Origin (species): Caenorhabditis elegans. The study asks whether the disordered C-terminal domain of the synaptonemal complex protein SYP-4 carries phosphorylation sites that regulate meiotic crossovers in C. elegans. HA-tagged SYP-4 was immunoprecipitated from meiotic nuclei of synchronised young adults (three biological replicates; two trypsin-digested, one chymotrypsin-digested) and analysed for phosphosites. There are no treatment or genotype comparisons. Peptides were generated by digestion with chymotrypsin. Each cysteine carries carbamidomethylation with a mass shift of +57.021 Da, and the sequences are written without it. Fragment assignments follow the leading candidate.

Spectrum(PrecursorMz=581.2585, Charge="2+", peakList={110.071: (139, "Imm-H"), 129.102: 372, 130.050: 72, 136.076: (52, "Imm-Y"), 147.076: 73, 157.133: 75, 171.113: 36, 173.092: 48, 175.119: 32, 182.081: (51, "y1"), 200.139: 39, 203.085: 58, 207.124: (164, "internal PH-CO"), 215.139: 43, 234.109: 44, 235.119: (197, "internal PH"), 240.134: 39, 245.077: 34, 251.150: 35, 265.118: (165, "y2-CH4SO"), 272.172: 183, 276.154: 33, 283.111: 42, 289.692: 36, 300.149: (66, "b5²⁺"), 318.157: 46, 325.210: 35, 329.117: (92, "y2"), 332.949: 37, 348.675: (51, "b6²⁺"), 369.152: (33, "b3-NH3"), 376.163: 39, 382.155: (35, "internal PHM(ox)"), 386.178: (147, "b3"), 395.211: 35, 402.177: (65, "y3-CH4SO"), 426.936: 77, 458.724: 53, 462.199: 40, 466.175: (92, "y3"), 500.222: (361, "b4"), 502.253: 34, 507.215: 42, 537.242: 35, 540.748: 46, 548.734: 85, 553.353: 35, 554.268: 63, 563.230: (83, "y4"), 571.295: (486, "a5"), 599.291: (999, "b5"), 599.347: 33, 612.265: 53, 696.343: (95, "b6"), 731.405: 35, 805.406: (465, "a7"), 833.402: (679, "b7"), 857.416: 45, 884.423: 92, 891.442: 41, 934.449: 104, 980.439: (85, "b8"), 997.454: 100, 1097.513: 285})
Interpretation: RNDNVPHM(ox)Y, probability 0.99
Formula: C48H72N16O16S
Calculated mass: 1160.5033 Da
Backbone bonds with an ion: 6 of 8
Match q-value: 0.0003
Organism: Caenorhabditis elegans
Residues whose order the peaks leave open: R1-D3